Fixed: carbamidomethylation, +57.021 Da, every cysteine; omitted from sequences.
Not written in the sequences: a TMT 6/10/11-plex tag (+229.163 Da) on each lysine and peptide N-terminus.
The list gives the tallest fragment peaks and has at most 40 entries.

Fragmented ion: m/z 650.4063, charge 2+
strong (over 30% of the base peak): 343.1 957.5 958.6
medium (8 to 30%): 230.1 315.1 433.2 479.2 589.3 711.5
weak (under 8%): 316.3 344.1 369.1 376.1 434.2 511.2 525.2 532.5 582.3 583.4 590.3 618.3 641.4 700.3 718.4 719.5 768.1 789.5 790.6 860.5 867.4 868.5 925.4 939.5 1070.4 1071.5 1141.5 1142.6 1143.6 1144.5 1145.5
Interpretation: LPAAEGVGK, probability 0.99
Mods: only the fixed ones
Calculated mass: 1298.7964 Da
Explained intensity: 80%
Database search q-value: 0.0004
Protein's organism: Mus musculus
Measured neutral mass: 1298.798 Da
Fragment annotation:
| m/z | ion |
|---|---|
| 315.1 | a1+ |
| 343.1 | b1+ |
| 376.1 | y1+ |
| 433.2 | y2+ |
| 434.2 | y2+ iso1 |
| 479.2 | y8++ |
| 511.2 | b3+ |
| 582.3 | b4+ |
| 583.4 | b4+ iso1 |
| 589.3 | y4+ |
| 590.3 | y4+ iso1 |
| 641.4 | p-H2O++ |
| 700.3 | y5-H2O+ |
| 711.5 | b5+ |
| 718.4 | y5+ |
| 719.5 | y5+ iso1 |
| 789.5 | y6+ |
| 790.6 | y6+ iso1 |
| 860.5 | y7+ |
| 867.4 | b7+ |
| 868.5 | b7+ iso1 |
| 939.5 | y8-H2O+ |
| 957.5 | y8+ |
| 958.6 | y8+ iso1 |

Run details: The study's record names Homo sapiens and Mus musculus. Recorded for this sample: material: hippocampus; tmt channels: Ubqln2 knockout and wild type littermates mixed; method: TMT10-plex SPS-MS3, Orbitrap Fusion; fraction: 10. Proteolysis was carried out with trypsin. For these spectra the fragmentation method was CID. Low-resolution MS/MS; allow 0.5 m/z on fragment masses.